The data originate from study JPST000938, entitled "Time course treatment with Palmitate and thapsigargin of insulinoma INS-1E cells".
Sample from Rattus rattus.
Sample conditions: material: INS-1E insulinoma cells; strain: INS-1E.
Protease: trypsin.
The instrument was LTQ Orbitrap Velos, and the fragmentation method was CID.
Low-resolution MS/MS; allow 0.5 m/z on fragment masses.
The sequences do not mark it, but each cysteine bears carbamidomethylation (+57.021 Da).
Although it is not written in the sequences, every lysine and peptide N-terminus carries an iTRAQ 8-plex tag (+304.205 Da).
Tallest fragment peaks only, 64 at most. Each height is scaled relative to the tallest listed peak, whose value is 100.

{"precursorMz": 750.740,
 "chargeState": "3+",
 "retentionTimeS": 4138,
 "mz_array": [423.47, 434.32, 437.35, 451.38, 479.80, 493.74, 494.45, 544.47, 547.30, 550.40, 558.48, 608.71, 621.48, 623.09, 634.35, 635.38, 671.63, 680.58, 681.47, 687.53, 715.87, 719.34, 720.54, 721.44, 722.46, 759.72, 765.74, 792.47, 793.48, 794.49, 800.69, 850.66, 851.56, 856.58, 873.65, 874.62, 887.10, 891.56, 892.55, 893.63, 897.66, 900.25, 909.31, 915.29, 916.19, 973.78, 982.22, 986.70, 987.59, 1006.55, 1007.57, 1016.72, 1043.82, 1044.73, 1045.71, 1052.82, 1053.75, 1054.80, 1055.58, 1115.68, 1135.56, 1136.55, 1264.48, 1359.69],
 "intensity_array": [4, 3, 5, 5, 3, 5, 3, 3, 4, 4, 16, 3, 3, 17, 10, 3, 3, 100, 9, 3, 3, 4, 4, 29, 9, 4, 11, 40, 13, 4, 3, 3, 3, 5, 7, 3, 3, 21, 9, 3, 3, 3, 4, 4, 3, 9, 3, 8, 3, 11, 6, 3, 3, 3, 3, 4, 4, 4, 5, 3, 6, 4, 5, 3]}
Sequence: ERLGLIEEDVASSCVLR 0.99
Mods: only the fixed ones; Molecular formula: C88[13C]7H164N27[15N]O32S; Calculated monoisotopic mass: 2249.1992 Da; Intensity explained: 71%; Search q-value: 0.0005; Source protein: Serine/arginine repetitive matrix 2 (Srrm2, A0A8I6A2Y2)
Fragment assignments: b9++ at 680.58, y7+ at 792.47, y6+ at 721.44, y8+ at 891.56, b8++ at 623.09, b7++ at 558.48, y7+ 13C at 793.48, b11++ at 765.74, y9+ at 1006.55, y5+ at 634.35, y6+ 13C at 722.46, y8+ 13C at 892.55, b15-NH3++ at 973.78, b6+ at 986.70, b5+ at 873.65, y10+ at 1135.56, y9+ 13C at 1007.57, b5-NH3+ at 856.58, y4+ at 547.30, y10+ 13C at 1136.55, b1+ at 434.32, b6+ 13C at 987.59, b5+ 13C at 874.62, y5+ 13C at 635.38, b15++ at 982.22, b7+ at 1115.68